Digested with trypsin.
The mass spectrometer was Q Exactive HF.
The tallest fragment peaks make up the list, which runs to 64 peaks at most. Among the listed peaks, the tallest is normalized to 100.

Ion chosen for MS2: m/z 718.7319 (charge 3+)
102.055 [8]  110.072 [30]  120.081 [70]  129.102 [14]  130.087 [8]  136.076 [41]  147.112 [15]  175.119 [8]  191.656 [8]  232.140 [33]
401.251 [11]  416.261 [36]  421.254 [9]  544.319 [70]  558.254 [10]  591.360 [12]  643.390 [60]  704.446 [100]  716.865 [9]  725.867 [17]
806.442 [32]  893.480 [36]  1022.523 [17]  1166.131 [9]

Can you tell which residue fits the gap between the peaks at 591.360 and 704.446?
Taking the difference yields 113.086, in agreement with leucine or isoleucine (L/I), residue mass 113.084.

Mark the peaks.
m/z 704.446: b7
m/z 544.319: y5
m/z 120.081: immonium F
m/z 643.390: y6
m/z 136.076: immonium Y
m/z 893.480: y8
m/z 416.261: y4
m/z 232.140: y2
m/z 806.442: y7
m/z 110.072: immonium H
m/z 1022.523: y9
m/z 725.867: y13^2
m/z 591.360: b6
m/z 401.251: b8^2
m/z 558.254: PPSFE internal
m/z 421.254: b4
m/z 716.865: y13-H2O^2
m/z 102.055: immonium E
m/z 175.119: y1

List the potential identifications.
  AVLHLGLPPSFESYVQAIGR (confidence 99%)

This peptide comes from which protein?
ATP-dependent DNA helicase Q4 (Recql4, Q75NR7), residues 807 to 826.